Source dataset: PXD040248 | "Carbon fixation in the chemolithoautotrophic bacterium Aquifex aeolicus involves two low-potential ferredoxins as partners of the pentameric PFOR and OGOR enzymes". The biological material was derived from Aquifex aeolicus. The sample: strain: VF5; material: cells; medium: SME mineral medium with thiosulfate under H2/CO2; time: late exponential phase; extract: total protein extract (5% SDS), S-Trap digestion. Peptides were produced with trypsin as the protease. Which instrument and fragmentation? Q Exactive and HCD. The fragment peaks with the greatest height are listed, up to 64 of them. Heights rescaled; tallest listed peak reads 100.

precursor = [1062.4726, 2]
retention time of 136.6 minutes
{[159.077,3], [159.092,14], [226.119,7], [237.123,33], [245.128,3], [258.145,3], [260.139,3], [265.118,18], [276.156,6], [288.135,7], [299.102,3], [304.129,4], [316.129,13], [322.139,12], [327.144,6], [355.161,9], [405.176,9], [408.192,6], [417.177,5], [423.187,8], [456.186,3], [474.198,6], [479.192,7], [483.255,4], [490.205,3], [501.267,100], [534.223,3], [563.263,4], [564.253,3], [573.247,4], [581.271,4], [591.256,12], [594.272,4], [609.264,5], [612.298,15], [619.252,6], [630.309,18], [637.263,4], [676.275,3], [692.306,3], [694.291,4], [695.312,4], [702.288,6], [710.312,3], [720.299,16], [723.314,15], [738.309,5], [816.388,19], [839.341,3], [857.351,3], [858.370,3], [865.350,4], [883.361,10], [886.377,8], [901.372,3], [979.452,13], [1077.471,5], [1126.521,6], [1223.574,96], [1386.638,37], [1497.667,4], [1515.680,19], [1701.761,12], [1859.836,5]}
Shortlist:
1. TYGTWEYPFYWEPQEK | 99%
Mods: none; Molecular formula: C104H130N20O29; Error: -0.3 ppm; Explained intensity: 86%; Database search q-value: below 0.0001; Protein: Heterodisulfide reductase subunit A (hdrA, O66715); Position in protein: 212-227; Taxon: Aquifex aeolicus; Observed mass: 2122.931 Da; Residues whose order the peaks leave open: T1-Y2, P13-Q14, E15-K16
Peak annotations: 159.077 [int(GT)]; 159.092 [imm W]; 226.119 [int(PQ)]; 237.123 [a2]; 245.128 [int(PF)]; 258.145 [y2-H2O]; 260.139 [int(TW-CO)]; 265.118 [b2]; 276.156 [y2]; 288.135 [int(TW)]; 304.129 [b3-H2O]; 316.129 [int(WE)]; 322.139 [b3]; 355.161 [int(EPQ)]; 405.176 [b4-H2O]; 408.192 [int(YPF)]; 417.177 [int(TWE)]; 423.187 [b4]; 474.198 [int(GTWE)]; 479.192 [int(WEY)]; 483.255 [y4-H2O]; 501.267 [y4]; 581.271 [a5]; 591.256 [b5-H2O]; 594.272 [int(PFYW)]; 609.264 [b5]; 630.309 [y5]; 710.312 [a6]; 720.299 [b6-H2O]; 723.314 [int(PFYWE)]; 738.309 [b6]; 816.388 [y6]; 883.361 [b7-H2O]; 901.372 [b7]; 979.452 [y7]; 1126.521 [y8]; 1223.574 [y9]; 1386.638 [y10]; 1497.667 [y11-H2O]; 1515.680 [y11]; 1701.761 [y12]; 1859.836 [y14]